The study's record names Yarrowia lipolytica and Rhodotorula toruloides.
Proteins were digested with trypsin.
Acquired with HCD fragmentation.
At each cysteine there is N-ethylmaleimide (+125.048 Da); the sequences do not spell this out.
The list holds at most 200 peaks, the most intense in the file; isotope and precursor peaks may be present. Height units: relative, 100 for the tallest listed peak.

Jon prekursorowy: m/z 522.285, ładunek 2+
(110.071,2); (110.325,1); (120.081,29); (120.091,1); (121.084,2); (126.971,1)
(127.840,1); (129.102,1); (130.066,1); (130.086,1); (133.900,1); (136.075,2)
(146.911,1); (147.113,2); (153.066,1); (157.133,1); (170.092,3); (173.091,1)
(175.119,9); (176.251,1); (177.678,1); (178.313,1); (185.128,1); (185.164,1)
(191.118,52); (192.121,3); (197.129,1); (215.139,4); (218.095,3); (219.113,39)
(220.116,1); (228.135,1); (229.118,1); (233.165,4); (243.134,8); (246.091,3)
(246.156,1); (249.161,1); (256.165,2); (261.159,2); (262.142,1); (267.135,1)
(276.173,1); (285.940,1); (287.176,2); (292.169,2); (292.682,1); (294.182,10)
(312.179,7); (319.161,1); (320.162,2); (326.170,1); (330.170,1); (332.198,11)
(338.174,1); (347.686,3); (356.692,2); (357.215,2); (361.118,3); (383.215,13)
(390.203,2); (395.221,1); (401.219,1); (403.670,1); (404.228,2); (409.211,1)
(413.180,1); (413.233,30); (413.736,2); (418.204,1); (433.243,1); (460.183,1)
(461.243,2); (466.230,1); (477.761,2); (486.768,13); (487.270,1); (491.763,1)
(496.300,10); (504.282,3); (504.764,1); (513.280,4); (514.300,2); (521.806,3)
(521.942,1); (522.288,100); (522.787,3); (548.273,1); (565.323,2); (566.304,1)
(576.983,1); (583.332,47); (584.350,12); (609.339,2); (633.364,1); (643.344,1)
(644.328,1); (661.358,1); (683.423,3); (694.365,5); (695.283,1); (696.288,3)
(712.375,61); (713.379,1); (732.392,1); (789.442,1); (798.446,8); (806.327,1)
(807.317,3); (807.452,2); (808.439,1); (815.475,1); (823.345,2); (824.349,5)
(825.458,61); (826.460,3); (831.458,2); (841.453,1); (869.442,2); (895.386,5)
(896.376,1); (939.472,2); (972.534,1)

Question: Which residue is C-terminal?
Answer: Residue: arginine (R).

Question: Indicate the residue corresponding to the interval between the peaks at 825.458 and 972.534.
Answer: Gap: 147.076 | Match: phenylalanine (F) | Residue mass: 147.068

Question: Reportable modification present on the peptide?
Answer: Nope.

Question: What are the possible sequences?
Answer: AFLESLAHR
Confidence: confident

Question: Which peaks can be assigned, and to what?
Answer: 522.288 p++; 712.375 y6+; 825.458 y7+; 191.118 a2+; 583.332 y5+; 219.113 b2+; 413.233 y7++; 120.081 F immonium; 383.215 y3+; 486.768 y8++; 332.198 b3+; 496.300 y4+; 175.119 y1+; 243.134 int. LE; 312.179 y2+; 694.365 y6-H2O+; 233.165 int. FL-CO; 215.139 int. LE-CO; 513.280 p-H2O++; 522.787 p++ iso1; 826.460 y7+ iso1; 347.686 y6-H2O++; 192.121 a2+ iso1; 461.243 b4+; 121.084 F immonium iso1; 356.692 y6++; 292.169 y5++; 404.228 y7-H2O++; 807.452 y7-H2O+; 261.159 int. FL; 477.761 y8-H2O++; 413.736 y7++ iso1; 565.323 y5-H2O+; 390.203 int. FLE; 110.071 H immonium; 185.128 int. LA; 713.379 y6+ iso1; 972.534 y8+; 433.243 a4+; 548.273 b5+; 220.116 b2+ iso1; 808.439 y7-NH3+; 643.344 b6-H2O+; 487.270 y8++ iso1; 566.304 y5-NH3+; 633.364 a6+; 732.392 b7+; 661.358 b6+; 157.133 int. LA-CO

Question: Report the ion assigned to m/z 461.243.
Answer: The m/z 461.243 peak is b4+, meaning the first 4 residues (AFLE), charge 1+.